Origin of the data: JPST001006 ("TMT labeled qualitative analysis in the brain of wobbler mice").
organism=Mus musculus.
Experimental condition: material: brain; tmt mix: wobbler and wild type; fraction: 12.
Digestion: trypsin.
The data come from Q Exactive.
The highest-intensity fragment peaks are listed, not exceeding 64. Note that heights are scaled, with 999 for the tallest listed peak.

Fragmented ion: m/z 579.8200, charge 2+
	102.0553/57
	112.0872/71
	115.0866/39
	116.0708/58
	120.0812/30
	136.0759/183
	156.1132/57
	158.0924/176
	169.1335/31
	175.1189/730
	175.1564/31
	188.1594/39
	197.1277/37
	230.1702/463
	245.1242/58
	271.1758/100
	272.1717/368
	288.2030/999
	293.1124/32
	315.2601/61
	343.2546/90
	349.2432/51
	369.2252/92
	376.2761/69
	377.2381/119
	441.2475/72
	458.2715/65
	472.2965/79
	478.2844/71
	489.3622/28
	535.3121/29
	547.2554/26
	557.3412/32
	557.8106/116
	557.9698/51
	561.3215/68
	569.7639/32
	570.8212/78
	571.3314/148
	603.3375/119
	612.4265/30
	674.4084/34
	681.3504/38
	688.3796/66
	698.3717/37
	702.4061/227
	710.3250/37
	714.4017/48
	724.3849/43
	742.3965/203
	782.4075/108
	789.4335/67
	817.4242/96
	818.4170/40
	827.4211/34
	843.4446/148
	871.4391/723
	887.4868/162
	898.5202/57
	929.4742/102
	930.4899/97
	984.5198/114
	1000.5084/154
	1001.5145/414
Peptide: (+229.16)-FTTYEIR
Estimated probability: 0.90
Modifications: a TMT 6/10/11-plex tag on the N-terminus
Cleavages seen: 5 of 6
Source protein: Sorting nexin-3 (Snx3, O70492)
Taxon: Mus musculus
Neutral mass: 1157.625 Da
Stretches of unproven order: T3-Y4
Peak identities:
	102.0553/57 <Imm-E>
	112.0872/71 <Imm-R-NH3>
	115.0866/39 <none>
	116.0708/58 <none>
	120.0812/30 <Imm-F>
	136.0759/183 <Imm-Y>
	156.1132/57 <none>
	158.0924/176 <y1-NH3>
	169.1335/31 <none>
	175.1189/730 <y1>
	175.1564/31 <none>
	188.1594/39 <none>
	197.1277/37 <none>
	230.1702/463 <whole tag>
	245.1242/58 <none>
	271.1758/100 <y2-NH3>
	272.1717/368 <none>
	288.2030/999 <y2>
	293.1124/32 <int. YE>
	315.2601/61 <none>
	343.2546/90 <none>
	349.2432/51 <a1>
	369.2252/92 <none>
	376.2761/69 <none>
	377.2381/119 <b1>
	441.2475/72 <none>
	458.2715/65 <none>
	472.2965/79 <none>
	478.2844/71 <b2>
	489.3622/28 <none>
	535.3121/29 <none>
	547.2554/26 <none>
	557.3412/32 <none>
	557.8106/116 <none>
	557.9698/51 <none>
	561.3215/68 <b3-H2O>
	569.7639/32 <none>
	570.8212/78 <p-H2O++>
	571.3314/148 <none>
	603.3375/119 <none>
	612.4265/30 <none>
	674.4084/34 <none>
	681.3504/38 <y5>
	688.3796/66 <none>
	698.3717/37 <none>
	702.4061/227 <none>
	710.3250/37 <none>
	714.4017/48 <a4>
	724.3849/43 <b4-H2O>
	742.3965/203 <b4>
	782.4075/108 <y6>
	789.4335/67 <none>
	817.4242/96 <none>
	818.4170/40 <none>
	827.4211/34 <none>
	843.4446/148 <a5>
	871.4391/723 <b5>
	887.4868/162 <none>
	898.5202/57 <none>
	929.4742/102 <none>
	930.4899/97 <none>
	984.5198/114 <b6>
	1000.5084/154 <none>
	1001.5145/414 <none>